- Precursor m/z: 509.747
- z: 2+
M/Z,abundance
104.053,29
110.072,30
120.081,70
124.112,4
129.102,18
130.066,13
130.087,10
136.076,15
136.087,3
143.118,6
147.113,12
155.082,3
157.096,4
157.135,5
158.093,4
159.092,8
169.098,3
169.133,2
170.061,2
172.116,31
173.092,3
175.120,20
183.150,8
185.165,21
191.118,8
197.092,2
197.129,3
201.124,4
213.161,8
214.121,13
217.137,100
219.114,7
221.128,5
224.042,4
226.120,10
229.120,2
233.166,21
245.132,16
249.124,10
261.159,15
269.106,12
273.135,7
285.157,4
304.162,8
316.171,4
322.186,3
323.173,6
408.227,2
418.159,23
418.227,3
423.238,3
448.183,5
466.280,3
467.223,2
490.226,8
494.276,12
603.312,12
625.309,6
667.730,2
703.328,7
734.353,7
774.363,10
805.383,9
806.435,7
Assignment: VNAMLGEER, 0.90
Elemental formula: C41H71N13O15S | Monoisotopic mass: 1017.4913 Da | Cleavages seen: 6 of 8 | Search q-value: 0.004 | Organism: Bacillus subtilis | Precursor neutral mass: 1017.479 Da | Peptide ends: one end was not made by the enzyme | Residues whose order the peaks leave open: V1-N2, G6-E7
Labelled peaks:
104.053 → Imm-M
175.120 → y1+
214.121 → b2+
603.312 → y5+
805.383 → y7+
304.162 → y2+
490.226 → y4+
734.353 → y6+
158.093 → y1-NH3+
285.157 → b3+
197.092 → b2-NH3+

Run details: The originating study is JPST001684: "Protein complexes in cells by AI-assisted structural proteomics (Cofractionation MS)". The biological source of the sample is Bacillus subtilis subsp. subtilis str. 168. Protease used: trypsin. Spectra were acquired on Q Exactive.